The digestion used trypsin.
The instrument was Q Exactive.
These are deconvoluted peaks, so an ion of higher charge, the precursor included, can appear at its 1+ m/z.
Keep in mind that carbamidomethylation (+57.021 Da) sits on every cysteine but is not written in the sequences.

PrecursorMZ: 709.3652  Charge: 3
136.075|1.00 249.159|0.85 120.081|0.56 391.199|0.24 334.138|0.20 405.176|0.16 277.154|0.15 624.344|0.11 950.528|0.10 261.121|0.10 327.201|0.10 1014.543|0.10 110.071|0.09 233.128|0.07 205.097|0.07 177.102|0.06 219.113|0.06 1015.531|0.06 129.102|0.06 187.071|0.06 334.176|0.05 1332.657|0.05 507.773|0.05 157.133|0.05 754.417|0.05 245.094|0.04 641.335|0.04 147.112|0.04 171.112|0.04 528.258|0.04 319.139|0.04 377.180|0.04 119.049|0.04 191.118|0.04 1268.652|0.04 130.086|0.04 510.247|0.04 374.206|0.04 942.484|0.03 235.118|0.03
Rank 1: YIGEFAIGFNPYILHPM[Oxidation]K
Match confidence: 99%
Chemical formula: C103H148N22O25S
Precursor mass error: +1.5 ppm
Explained intensity: 93%
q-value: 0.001
Neutral mass: 2125.074 Da
Residues the ladder does not order: Y1-I2, E4-I7, G8-N10, P11-Y12, P16-M17
Peak labels: 136.08 is immonium Y, 249.16 is a2, 120.08 is immonium F, 391.20 is y3, 334.14 is internal GEF, 405.18 is internal GEFA, 277.15 is b2, 624.34 is internal PYILH, 261.12 is internal PY, 327.20 is y3-CH4SO, 1014.54 is y8, 110.07 is immonium H, 233.13 is internal PY-CO, 205.10 is internal GF, 177.10 is internal GF-CO, 219.11 is internal FA, 129.10 is y1-H2O, 187.07 is internal GE, 334.18 is b3, 1332.66 is y11, 507.77 is y8²⁺, 754.42 is y6, 245.09 is internal PM[Oxidation], 641.34 is y5, 147.11 is y1, 171.11 is internal IG, 528.26 is y4, 319.14 is internal GFN, 191.12 is internal FA-CO, 130.09 is y1-NH3, 510.25 is y4-H2O, 374.21 is internal PYI, 235.12 is internal HP